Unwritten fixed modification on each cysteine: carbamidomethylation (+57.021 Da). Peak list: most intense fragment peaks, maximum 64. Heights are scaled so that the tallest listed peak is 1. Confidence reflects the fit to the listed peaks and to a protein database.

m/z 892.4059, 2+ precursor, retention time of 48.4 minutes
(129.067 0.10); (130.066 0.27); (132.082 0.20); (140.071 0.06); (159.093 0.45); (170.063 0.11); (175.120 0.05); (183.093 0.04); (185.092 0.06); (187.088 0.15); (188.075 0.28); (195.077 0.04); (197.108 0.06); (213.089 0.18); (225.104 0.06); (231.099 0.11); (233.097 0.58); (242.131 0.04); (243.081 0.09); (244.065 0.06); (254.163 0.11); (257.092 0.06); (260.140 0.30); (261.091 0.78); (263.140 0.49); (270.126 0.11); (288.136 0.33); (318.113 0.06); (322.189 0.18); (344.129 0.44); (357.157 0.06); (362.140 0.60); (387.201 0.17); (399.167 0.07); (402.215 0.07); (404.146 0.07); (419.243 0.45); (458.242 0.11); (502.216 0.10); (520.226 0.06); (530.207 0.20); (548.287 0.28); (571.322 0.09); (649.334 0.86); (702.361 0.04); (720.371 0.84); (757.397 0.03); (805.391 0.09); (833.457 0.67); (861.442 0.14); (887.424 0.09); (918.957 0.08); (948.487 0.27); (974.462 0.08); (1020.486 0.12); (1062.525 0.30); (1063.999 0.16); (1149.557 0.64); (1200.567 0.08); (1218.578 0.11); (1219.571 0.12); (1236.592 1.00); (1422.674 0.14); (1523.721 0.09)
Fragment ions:
y11	1236.592
y5	649.334
y6	720.371
b2	261.091
y7	833.457
y10	1149.557
b3	362.140
a2	233.097
y2	263.140
imm W	159.093
y3	419.243
b3-H2O	344.129
int TW	288.136
y9	1062.525
int TW-CO	260.140
y4	548.287
y8	948.487
b4-H2O	530.207
int ET-H2O	213.089
int TER	387.201
y12	1422.674
y11-NH3	1219.571
int ET	231.099
int RP	254.163
int TW-H2O	270.126
int ATER	458.242
y11-H2O	1218.578
y13	1523.721
b2-H2O	243.081
y3-NH3	402.215
int SSND	404.146
y6-H2O	702.361
Possible peptides:
  METWSSNDLATERPF	0.99
Precursor error: +5.0 ppm; Explained intensity: 78%; Neutral mass: 1782.797 Da

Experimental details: Material from Homo sapiens was analysed. How were the ions fragmented? By HCD.